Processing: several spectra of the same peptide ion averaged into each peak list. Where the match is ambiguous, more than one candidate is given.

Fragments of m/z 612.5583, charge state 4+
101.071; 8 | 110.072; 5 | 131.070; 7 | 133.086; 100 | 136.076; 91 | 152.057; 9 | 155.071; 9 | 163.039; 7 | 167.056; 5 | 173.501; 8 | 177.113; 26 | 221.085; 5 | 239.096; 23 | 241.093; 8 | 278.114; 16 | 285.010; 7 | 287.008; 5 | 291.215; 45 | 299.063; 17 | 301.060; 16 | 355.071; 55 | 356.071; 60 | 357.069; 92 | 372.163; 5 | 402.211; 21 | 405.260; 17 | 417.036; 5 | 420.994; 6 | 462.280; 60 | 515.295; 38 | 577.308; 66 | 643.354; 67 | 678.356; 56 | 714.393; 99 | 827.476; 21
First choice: [iTRAQ4plex]-QELQAIYNELM[Oxidation]NYTNGNK[iTRAQ4plex] [fairly high, 90%]
Elemental formula: C100[13C]6H167N27[15N]2O35S; Calculated mass: 2446.2042 Da; Matched intensity: 45%; Protein match: Merozoite surface protein 9 (MSP9, Q8I5D2); Residues: 610-627
Ion assignments:
101.071; 8 = Imm-Q | 110.072; 5 = ? | 131.070; 7 = ? | 133.086; 100 = ? | 136.076; 91 = Imm-Y | 152.057; 9 = ? | 155.071; 9 = ? | 163.039; 7 = ? | 167.056; 5 = ? | 173.501; 8 = ? | 177.113; 26 = ? | 221.085; 5 = ? | 239.096; 23 = ? | 241.093; 8 = ? | 278.114; 16 = int. YN | 285.010; 7 = ? | 287.008; 5 = ? | 291.215; 45 = y1 | 299.063; 17 = ? | 301.060; 16 = ? | 355.071; 55 = ? | 356.071; 60 = ? | 357.069; 92 = ? | 372.163; 5 = ? | 402.211; 21 = b2 | 405.260; 17 = y2 | 417.036; 5 = ? | 420.994; 6 = ? | 462.280; 60 = y3 | 515.295; 38 = b3 | 577.308; 66 = ? | 643.354; 67 = b4 | 678.356; 56 = ? | 714.393; 99 = b5 | 827.476; 21 = b6

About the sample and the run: The sample was taken from Plasmodium falciparum. Precursors were fragmented using HCD.